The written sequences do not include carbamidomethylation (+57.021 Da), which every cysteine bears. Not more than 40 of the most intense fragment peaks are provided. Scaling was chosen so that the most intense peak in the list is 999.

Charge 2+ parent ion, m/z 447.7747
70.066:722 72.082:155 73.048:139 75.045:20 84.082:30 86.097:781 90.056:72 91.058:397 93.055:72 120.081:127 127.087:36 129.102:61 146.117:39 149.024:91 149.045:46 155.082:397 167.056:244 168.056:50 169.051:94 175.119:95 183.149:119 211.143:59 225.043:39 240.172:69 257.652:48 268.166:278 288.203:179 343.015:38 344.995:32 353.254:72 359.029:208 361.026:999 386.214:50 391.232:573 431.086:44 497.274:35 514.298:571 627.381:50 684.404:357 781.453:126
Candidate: LPGLPELR
Chance of being right: 0.99
Other possibilities: none close
Modifications: none
Mass error: +1.6 ppm
Bonds covered: 6 of 7
Taxon: Myxococcus xanthus
Observed mass: 893.535 Da
Residues whose order the peaks leave open: P5-E6
Labelled peaks:
m/z 175.119: y1
m/z 288.203: y2
m/z 514.298: y4
m/z 257.652: y4++
m/z 627.381: y5
m/z 684.404: y6
m/z 781.453: y7
m/z 391.232: y7++
m/z 211.143: b2
m/z 268.166: b3
m/z 497.274: y4-NH3
m/z 183.149: a2
m/z 240.172: a3
m/z 127.087: int(PG-CO)
m/z 155.082: int(PG)
m/z 70.066: P immonium
m/z 86.097: L/I immonium

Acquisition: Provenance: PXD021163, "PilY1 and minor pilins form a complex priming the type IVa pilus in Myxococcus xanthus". This one is from Myxococcus xanthus DK 1622. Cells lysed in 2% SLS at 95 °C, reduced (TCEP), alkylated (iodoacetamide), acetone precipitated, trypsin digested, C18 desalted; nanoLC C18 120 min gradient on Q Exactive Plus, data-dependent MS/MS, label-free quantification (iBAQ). Recorded for this sample: strain: DK1622 derivative. Peptides were generated by digestion with trypsin.